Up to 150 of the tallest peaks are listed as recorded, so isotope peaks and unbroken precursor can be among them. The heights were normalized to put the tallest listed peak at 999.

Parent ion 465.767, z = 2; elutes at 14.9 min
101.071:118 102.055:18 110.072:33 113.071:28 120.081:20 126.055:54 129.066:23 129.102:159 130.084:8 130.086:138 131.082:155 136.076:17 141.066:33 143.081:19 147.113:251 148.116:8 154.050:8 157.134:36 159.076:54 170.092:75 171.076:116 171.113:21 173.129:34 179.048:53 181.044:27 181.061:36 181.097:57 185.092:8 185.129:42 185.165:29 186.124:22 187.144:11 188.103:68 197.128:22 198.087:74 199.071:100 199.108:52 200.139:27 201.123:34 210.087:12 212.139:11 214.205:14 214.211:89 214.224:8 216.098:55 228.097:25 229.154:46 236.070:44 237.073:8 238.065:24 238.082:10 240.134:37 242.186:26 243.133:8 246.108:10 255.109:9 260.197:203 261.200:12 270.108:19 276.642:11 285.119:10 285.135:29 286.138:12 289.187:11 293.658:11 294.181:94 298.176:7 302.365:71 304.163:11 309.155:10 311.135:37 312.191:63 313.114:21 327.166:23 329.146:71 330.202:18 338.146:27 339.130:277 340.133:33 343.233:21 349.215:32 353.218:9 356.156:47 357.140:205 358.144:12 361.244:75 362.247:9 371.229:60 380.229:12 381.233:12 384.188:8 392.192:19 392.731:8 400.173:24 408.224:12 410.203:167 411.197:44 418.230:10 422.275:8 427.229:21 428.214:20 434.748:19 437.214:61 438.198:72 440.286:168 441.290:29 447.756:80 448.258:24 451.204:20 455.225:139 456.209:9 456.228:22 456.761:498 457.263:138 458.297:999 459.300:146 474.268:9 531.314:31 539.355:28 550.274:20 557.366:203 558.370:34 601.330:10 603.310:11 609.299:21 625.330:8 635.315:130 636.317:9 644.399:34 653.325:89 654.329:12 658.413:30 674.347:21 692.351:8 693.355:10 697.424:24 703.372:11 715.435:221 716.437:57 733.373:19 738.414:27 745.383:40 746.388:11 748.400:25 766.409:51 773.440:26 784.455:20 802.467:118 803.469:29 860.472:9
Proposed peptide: QSGTVPTLK (99%)
Mods: none | Monoisotopic mass: 929.5182 Da | Matched intensity: 62%
Matched peaks: 101.07 a1 | 129.10 y1-H2O | 130.09 y1-NH3 | 147.11 y1 | 148.12 y1 isotope | 171.11 int. PT-CO | 173.13 int. TV-CO | 181.10 int. PT-H2O | 188.10 a2 | 197.13 int. VP | 198.09 b2-H2O | 199.07 b2-NH3 | 199.11 int. PT | 201.12 int. TV | 216.10 b2 | 228.10 int. SGT-H2O | 242.19 y2-H2O | 246.11 int. SGT | 255.11 b3-H2O | 260.20 y2 | 261.20 y2 isotope | 294.18 int. PTL-H2O | 298.18 int. TVP | 312.19 int. PTL | 343.23 y3-H2O | 349.22 y7-H2O++ | 356.16 b4-H2O | 357.14 b4-NH3 | 358.14 b4-NH3 isotope | 361.24 y3 | 362.25 y3 isotope | 392.73 y8-H2O++ | 440.29 y4-H2O | 441.29 y4-H2O isotope | 455.23 b5-H2O | 456.21 b5-NH3 | 456.23 b5-H2O isotope | 456.76 precursor-H2O++ | 457.26 precursor-H2O++ isotope | 458.30 y4 | 459.30 y4 isotope | 539.36 y5-H2O | 557.37 y5 | 558.37 y5 isotope | 653.33 b7-H2O | 654.33 b7-H2O isotope | 658.41 y6 | 697.42 y7-H2O | 715.44 y7 | 716.44 y7 isotope | 766.41 b8-H2O | 784.46 y8-H2O | 802.47 y8 | 803.47 y8 isotope
Probable co-eluting peptide: ASEIIEAAK (2+, m/z 466.26): 159.08 b2 | 289.19 y3 | 418.23 y4 | 531.31 y5 | 644.40 y6 | 773.44 y7 | 860.47 y8

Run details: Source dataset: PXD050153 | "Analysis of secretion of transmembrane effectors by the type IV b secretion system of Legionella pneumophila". The sample is from Legionella pneumophila. Proteins were cut into peptides with trypsin. MS2 spectra: HCD, acquired on Q Exactive.